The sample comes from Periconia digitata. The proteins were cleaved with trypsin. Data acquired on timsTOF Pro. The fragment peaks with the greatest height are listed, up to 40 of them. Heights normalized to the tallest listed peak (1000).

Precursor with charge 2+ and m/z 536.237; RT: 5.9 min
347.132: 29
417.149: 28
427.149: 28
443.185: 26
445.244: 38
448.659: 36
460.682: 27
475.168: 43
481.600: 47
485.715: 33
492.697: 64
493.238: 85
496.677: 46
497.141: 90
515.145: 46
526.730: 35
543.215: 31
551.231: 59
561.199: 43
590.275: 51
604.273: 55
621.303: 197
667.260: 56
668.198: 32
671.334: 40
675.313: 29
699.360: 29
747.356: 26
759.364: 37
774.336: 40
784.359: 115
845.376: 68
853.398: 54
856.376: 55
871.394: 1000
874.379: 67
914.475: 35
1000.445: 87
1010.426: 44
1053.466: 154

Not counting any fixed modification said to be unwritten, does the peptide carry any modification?
No, none to report.

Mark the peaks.
493.238 is y4; 604.273 is y5-NH3; 621.303 is y5; 784.359 is y6; 853.398 is y7-H2O; 871.394 is y7; 1000.445 is y8

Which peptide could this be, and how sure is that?
AESYQSMQK
Certainty: confident, 99%
Next best: none

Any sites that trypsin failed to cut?
Missed sites: 0.

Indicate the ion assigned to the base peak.
That peak, m/z 871.394, is y7: the last 7 residues (SYQSMQK), charge 1+.